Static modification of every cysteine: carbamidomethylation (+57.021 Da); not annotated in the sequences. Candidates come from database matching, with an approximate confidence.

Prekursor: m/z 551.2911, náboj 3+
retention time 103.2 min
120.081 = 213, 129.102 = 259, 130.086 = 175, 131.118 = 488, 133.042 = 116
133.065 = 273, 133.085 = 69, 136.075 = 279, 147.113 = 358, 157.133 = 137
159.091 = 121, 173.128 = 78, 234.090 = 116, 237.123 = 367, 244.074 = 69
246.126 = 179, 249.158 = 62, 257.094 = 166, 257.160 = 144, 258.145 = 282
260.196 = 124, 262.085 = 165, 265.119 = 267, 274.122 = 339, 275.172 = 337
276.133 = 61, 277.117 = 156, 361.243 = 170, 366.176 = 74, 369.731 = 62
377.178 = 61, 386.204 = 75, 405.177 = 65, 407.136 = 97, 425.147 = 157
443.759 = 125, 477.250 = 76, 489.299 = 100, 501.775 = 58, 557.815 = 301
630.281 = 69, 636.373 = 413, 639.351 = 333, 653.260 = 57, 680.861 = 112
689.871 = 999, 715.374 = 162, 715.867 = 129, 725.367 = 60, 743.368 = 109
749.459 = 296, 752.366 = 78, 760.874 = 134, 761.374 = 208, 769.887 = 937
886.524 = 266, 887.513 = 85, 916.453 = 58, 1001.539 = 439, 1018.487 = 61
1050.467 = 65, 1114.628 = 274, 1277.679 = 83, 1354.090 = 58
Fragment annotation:
  147.11 y1
  260.20 y2
  361.24 y3
  489.30 y4
  636.37 y5
  749.46 y6
  886.52 y7
  443.76 y7 2+
  1001.54 y8
  1114.63 y9
  557.82 y9 2+
  1277.68 y10
  639.35 y10 2+
  689.87 y11 2+
  769.89 y12 2+
  274.12 b2
  129.10 y1-H2O
  130.09 y1-NH3
  680.86 y11-H2O 2+
  760.87 y12-H2O 2+
  761.37 y12-NH3 2+
  246.13 a2
  234.09 int CT-CO
  237.12 int TY-CO
  244.07 int CT-H2O
  262.09 int CT
  265.12 int TY
  276.13 int FQ
  366.18 int IDH
  407.14 int CTY-H2O
  425.15 int CTY
  120.08 immonium F
  133.04 immonium C(cam)
  136.08 immonium Y
Peptide call: ICTYIDHLFQTIK - 0.99
Elemental formula: C76H118N18O21S; Monoisotopic mass: 1650.8440 Da; Mass error: +4.5 ppm; Matched intensity: 70%; Bonds covered: 12 of 12; Protein: 5'-3' exoribonuclease 1 (XRN1, P22147); Protein positions: 64-76; Organism: Saccharomyces cerevisiae

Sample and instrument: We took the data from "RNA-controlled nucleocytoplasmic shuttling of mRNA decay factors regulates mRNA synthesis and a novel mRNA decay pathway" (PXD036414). The sample was prepared from Saccharomyces cerevisiae. Sample conditions: treatment: anti-FLAG pull-down (bait Xrn1-FLAG); extract: SDS-PAGE in-gel tryptic digest. Digested with trypsin. Spectra were recorded on Q Exactive using HCD fragmentation.